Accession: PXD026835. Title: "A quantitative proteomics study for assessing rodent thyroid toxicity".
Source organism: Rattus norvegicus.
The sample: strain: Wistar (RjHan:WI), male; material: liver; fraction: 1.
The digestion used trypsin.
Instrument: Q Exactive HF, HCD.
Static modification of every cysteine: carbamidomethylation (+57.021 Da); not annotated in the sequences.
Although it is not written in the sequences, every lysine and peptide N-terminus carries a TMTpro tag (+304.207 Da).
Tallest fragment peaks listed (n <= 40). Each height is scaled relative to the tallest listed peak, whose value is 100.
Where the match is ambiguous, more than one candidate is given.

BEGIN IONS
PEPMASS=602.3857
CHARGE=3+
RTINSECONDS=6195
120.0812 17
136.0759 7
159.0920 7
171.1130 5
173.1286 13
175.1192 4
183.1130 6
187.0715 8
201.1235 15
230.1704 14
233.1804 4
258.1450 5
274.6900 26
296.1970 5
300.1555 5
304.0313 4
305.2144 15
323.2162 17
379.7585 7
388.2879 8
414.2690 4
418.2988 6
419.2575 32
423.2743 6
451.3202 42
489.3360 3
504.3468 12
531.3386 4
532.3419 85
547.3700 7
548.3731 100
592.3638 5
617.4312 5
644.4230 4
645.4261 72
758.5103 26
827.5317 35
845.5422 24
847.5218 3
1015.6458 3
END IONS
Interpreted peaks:
y2	548.3731
b2	532.3419
b3	645.4261
y1	451.3202
b5-H2O	827.5317
b1	419.2575
y2++	274.6900
b4	758.5103
b5	845.5422
tag ion	305.2144
internal-LS	201.1235
internal-LS-CO	173.1286
a2	504.3468
internal-GE	187.0715
internal-LS-H2O	183.1130
internal-IG	171.1130
a3	617.4312
internal-IGE	300.1555
internal-SIG	258.1450
y5	847.5218
b7	1015.6458
Candidates: {"NILLSIGELPK": 0.99}
Mods: only the fixed ones
Elemental formula: C71[13C]14H147N15[15N]4O22
Theoretical neutral mass: 1804.1319 Da
Error: +1.9 ppm
Backbone bonds with an ion: 9 of 10
Protein: Microsomal triglyceride transfer protein large subunit (Mttp, D4A1W8)
Protein's organism: Rattus norvegicus
Precursor neutral mass: 1804.135 Da
Residues whose order the peaks leave open: E8-L9